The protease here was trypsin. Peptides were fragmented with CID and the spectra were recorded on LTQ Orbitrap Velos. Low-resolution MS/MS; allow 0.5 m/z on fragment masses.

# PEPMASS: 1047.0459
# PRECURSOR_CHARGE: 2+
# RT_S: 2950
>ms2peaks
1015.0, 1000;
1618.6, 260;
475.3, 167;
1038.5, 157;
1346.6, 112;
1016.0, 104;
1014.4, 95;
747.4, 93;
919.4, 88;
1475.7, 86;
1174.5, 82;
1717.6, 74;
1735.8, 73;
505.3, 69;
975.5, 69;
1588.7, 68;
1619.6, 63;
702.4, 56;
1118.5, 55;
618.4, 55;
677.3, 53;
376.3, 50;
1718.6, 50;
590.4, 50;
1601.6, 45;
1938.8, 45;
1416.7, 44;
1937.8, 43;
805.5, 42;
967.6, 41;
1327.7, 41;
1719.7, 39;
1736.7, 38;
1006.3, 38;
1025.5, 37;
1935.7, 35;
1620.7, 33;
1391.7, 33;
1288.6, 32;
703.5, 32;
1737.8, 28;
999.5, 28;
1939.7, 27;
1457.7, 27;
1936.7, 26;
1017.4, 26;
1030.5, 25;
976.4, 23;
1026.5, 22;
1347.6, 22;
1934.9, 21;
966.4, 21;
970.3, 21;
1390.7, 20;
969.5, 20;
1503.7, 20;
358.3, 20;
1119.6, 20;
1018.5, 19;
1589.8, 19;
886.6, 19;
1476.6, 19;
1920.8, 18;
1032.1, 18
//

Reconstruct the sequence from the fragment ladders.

The precursor is at m/z 1047.0459, its charge is 2+, and its neutral mass is 2092.077 Da.

y-ion ladder, read starting at the C-terminus, from H2O plus a proton (19.018):
y1 376.3: +357.3 = K(+229.16)
y2 475.3: +99.0 = V
y4 677.3: +202.0 = perhaps A + M, or D + S, or T + T (order unknown)
y5 805.5: +128.2 = Q
y6 919.4: +113.9 = N
y8 1118.5: +199.1 = perhaps A + Q (order unknown)
y9 1346.6: +228.1 = C(+125.05)
y10 1475.7: +129.1 = E
y11 1588.7: +113.0 = L/I
y12 1735.8: +147.1 = F
From the final y ion to the full peptide (MH+): 357.3 = Q with the terminal +229.16

b series from the N-terminal end, starting value H+ (1.007):
b2 505.3: +504.3 = perhaps F + Q, or M(+15.99) + Q, after taking off the terminal +229.16 (order unknown)
b3 618.4: +113.1 = L/I
b4 747.4: +129.0 = E
b5 975.5: +228.1 = C(+125.05)
b7 1174.5: +199.0 = perhaps A + Q (order unknown)
b8 1288.6: +114.1 = N
b9 1416.7: +128.1 = Q
b10 1503.7: +87.0 = S
b11 1618.6: +114.9 = D
b12 1717.6: +99.0 = V
Spacing between the final b ion and MH+ minus water: 357.5 = K(+229.16)

Result: [+229.1629]-QFLEC[+125.0477][gap 199.0]NQSDVK[+229.1629], incomplete where a mass is shown. Leu and Ile weigh the same, so both are written L.

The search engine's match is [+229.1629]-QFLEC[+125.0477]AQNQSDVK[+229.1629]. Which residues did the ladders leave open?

AQ accounts for the 199.0 gap (calc. 199.096).
The whole peptide comes to 2092.066 Da, against 2092.077 measured.

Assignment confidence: 99%
Annotation: 1618.6 = b11; 475.3 = y2; 1346.6 = y9; 747.4 = b4; 919.4 = y6; 1475.7 = y10; 1174.5 = b7; 1717.6 = b12; 1735.8 = y12; 505.3 = b2; 975.5 = b5; 1588.7 = y11; 1619.6 = b11 M+1; 1118.5 = y8; 618.4 = b3; 677.3 = y4; 376.3 = y1; 1718.6 = b12 M+1; 1601.6 = b11-NH3; 1416.7 = b9; 805.5 = y5; 1736.7 = y12 M+1; 1288.6 = b8; 1457.7 = y10-H2O; 1030.5 = y7-NH3; 976.4 = b5 M+1; 1347.6 = y9 M+1; 1503.7 = b10; 1119.6 = y8 M+1; 1589.8 = y11 M+1; 1476.6 = y10 M+1